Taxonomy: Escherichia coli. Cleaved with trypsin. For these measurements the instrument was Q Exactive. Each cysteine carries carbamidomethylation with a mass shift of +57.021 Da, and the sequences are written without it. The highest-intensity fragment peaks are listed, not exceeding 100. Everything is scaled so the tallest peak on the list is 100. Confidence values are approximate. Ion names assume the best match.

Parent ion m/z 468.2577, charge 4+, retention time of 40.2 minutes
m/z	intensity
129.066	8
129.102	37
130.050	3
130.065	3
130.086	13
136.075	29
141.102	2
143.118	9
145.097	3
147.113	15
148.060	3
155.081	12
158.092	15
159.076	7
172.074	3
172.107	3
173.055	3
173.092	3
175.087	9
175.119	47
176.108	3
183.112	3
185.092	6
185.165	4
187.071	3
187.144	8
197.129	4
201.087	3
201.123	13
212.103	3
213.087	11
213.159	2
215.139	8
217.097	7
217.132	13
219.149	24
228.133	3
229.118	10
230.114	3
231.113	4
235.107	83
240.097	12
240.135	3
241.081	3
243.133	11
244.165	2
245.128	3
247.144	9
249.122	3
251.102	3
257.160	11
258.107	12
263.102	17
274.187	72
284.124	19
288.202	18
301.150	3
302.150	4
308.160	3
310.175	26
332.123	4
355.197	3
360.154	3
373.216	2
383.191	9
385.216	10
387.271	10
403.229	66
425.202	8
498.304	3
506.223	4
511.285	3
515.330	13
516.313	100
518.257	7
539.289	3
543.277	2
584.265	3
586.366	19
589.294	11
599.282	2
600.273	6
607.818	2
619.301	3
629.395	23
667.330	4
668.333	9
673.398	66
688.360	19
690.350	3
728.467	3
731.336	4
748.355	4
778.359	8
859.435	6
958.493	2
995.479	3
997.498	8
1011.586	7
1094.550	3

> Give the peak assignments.
- 175.12: y1 +R
- 274.19: y2 +V
- 403.23: y3 +E
- 516.31: y4 +L
- 629.40: y5 +I
- 728.47: y6 +V
- 1011.59: y9 +PGE
- 245.13: b2 +FP
- 360.15: b3 +D
- 731.34: b6 +KEN
- 859.44: b7 +K
- 158.09: y1-NH3
- 257.16: y2-NH3
- 385.22: y3-H2O
- 498.30: y4-H2O
- 599.28: b5-H2O
- 217.13: a2
- 284.12: internal PGE
- 383.19: internal PGEV
- 584.27: internal PDKEN

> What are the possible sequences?
  FPDKENKPGEVILEVR, probability 99%

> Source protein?
Galactose/methyl galactoside import ATP-binding protein MglA (mglA, Q8X5D9), residues 254 to 269.

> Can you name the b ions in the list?
b2, b3, b6 and b7.

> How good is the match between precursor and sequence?
Error in ppm: +1.1 (calculated m/z 468.2572).

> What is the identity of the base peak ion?
At m/z 516.313 the ion is y4, which denotes the last 4 residues (LEVR), charge 1+.